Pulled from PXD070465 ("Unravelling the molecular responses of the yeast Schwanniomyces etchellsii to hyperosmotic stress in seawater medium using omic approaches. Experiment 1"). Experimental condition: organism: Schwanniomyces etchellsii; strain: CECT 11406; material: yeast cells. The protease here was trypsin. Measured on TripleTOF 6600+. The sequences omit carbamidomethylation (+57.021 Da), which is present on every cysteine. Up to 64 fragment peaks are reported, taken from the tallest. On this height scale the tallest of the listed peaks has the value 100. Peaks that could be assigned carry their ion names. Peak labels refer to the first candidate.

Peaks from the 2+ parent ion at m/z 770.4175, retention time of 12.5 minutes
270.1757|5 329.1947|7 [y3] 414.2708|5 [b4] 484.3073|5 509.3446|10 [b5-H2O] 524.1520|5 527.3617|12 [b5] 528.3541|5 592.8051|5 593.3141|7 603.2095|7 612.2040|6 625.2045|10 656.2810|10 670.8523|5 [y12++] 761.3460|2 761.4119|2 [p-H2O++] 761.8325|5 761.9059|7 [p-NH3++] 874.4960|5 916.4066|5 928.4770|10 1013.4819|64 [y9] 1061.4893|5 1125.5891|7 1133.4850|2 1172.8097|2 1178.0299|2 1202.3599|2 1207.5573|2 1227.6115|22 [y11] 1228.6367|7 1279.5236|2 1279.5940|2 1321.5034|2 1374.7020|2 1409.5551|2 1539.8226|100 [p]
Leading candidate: AKLTIPSHEAYGPR
Confidence: high, 90%
Alternative assignments: n/a
Modifications: none; Theoretical neutral mass: 1538.8205 Da; Explained intensity: 64%; Bond coverage: 5 of 13; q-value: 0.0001; Neutral mass: 1538.820 Da; Residues whose order the peaks leave open: A1-K2, P6-Y11, G12-R14